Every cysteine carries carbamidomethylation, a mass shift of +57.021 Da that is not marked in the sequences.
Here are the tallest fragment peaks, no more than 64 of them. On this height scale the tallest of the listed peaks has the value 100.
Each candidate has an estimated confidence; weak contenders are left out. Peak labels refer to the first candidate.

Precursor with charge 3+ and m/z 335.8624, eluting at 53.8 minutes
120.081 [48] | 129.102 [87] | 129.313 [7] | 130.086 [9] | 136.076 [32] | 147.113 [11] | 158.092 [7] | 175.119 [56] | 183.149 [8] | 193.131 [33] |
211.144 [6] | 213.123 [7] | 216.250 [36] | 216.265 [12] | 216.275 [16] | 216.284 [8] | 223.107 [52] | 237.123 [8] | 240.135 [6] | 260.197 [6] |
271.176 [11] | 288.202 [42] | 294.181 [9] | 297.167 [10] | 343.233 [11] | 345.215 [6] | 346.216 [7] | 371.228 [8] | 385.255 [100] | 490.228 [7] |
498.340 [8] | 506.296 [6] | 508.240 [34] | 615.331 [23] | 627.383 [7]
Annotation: 385.26 -> y3, 175.12 -> y1, 223.11 -> a2, 288.20 -> y2, 508.24 -> b4, 193.13 -> y3²⁺, 136.08 -> imm(Y), 271.18 -> y2-NH3, 371.23 -> int(KEL), 183.15 -> int(LP-CO), 498.34 -> y4, 158.09 -> y1-NH3, 490.23 -> b4-H2O, 627.38 -> y5, 211.14 -> int(LP)
Call: SYKELPLR, secure, 99%
Modified residues: none
Chemical formula: C46H76N12O13
Calculated monoisotopic mass: 1004.5655 Da
Explained intensity: 55%
Backbone bonds with an ion: 5 of 7
Precursor neutral mass: 1004.565 Da
Stretches of unproven order: S1-K3

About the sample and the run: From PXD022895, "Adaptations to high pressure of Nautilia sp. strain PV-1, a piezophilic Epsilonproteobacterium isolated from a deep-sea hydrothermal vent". Sample: Nautilia sp. PV-1. Sample details: strain: PV-1; material: cells; genome: NZ_CP026530. Digestion enzyme: trypsin. The instrument was Q Exactive HF.